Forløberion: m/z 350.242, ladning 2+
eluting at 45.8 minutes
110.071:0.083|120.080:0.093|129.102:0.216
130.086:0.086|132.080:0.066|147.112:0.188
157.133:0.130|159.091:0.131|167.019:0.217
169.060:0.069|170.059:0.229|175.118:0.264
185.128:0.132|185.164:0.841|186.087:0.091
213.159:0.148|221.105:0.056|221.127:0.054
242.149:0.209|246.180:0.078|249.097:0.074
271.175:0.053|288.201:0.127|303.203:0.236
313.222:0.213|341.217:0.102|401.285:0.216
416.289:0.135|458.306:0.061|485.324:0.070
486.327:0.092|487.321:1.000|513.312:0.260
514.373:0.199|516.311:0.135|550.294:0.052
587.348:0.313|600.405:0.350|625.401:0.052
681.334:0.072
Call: VIALGVK
Conf.: very strong
Lower-ranked matches: none found
Mods: none
Formula: C33H62N8O8
Monoisotopic mass: 698.4691 Da
Share of listed intensity explained: 54%
Backbone bonds with an ion: 6 of 6
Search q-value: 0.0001
Protein match: Multiphosphoryl transfer protein (fruB, Q9KM70)
Location: 362-368
Protein's organism: Vibrio cholerae
Neutral mass: 698.469 Da
Residues the ladder does not order: none
Annotated peaks: 487.321 [y5+], 185.164 [a2+], 600.405 [y6+], 303.203 [y3+], 129.102 [y1-H2O+], 242.149 [ALG internal], 147.112 [y1+], 213.159 [b2+], 416.289 [y4+], 185.128 [IA internal], 157.133 [IA-CO internal], 341.217 [ALGV internal], 130.086 [y1-NH3+], 246.180 [y2+]

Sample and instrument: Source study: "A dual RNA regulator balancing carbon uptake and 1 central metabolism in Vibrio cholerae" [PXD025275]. The sample originates from Vibrio cholerae O1 biovar El Tor str. N16961. Experimental condition: material: cell lysate immunoprecipitate; genotype: wild type with SPA-tagged vcdP over-expression plasmid; treatment: anti-FLAG pull-down; medium: LB; time: mid-log phase. Peptides were produced with trypsin as the protease. Precursors were fragmented using HCD; instrument: Q Exactive Plus.